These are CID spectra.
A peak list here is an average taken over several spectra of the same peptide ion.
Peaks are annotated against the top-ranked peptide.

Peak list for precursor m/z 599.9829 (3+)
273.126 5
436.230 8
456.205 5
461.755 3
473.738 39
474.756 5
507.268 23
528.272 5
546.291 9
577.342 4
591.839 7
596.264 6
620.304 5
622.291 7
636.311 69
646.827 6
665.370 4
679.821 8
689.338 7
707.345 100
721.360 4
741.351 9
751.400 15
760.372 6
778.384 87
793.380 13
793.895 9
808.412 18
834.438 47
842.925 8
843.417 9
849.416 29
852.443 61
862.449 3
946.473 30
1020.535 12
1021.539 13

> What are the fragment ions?
y4 436.230, y5 +A 507.268, y6 +E 636.311, y7 +A 707.345, y8 +A 778.384, y9 +A 849.416, y10 +P 946.473, y10^2+ 473.738, y14^2+ 679.821, y16^2+ +NL 793.380, y17^2+ +V 842.925, b5 577.342, b7 +SS 751.400, b8 +T 852.443, b10 +PA 1020.535, b11^2+ +A 546.291, y7-18 689.338, y8-18 760.372, b8-18 834.438, y16^2+ iso1 793.895, y17^2+ iso1 843.417, b10 iso1 1021.539

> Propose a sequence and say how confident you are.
{"LVNLHSSTPAAAEATTSK": "99%"}

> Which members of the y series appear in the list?
y4, y5, y6, y7, y8, y9, y10, y14, y16 and y17.

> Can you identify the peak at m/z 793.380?
m/z 793.380 = y16^2+; the last 16 residues (NLHSSTPAAAEATTSK), charge 2+.